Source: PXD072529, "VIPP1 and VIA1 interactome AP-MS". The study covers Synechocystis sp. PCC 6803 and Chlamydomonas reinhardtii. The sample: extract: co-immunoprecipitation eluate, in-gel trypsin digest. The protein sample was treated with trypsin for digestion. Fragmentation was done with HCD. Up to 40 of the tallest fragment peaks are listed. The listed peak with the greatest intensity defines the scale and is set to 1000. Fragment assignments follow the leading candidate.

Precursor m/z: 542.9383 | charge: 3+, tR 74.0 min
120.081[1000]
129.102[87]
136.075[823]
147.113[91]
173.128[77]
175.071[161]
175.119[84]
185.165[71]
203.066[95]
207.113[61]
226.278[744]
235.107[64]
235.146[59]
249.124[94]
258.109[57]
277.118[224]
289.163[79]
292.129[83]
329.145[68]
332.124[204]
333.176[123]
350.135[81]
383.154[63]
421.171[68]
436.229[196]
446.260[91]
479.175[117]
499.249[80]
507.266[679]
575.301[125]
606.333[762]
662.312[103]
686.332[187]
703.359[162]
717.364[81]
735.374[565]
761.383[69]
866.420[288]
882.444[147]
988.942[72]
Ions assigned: 147.113 [y1+ +K] | 333.176 [y3+ +GE] | 446.260 [y4+ +L] | 575.301 [y5+ +E] | 703.359 [y6+ +Q] | 866.420 [y7+ +Y] | 499.249 [b5+] | 662.312 [b6+ +Y] | 761.383 [b7+ +V] | 129.102 [y1-H2O+] | 686.332 [y6-NH3+] | 329.145 [int(QEA)] | 421.171 [int(YQE)] | 136.075 [imm. Y]
Proposed peptides: {"VQEAAYVYQELGEK": "near certain, 99%"}
PTMs: none; Chemical formula: C73H111N17O25; Monoisotopic mass: 1625.7937 Da; Matched intensity: 29%; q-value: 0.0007; From protein: Coatomer subunit epsilon (CHLRE_13g592450v5, A8IWB5); Position in protein: 184-197; Observed mass: 1625.793 Da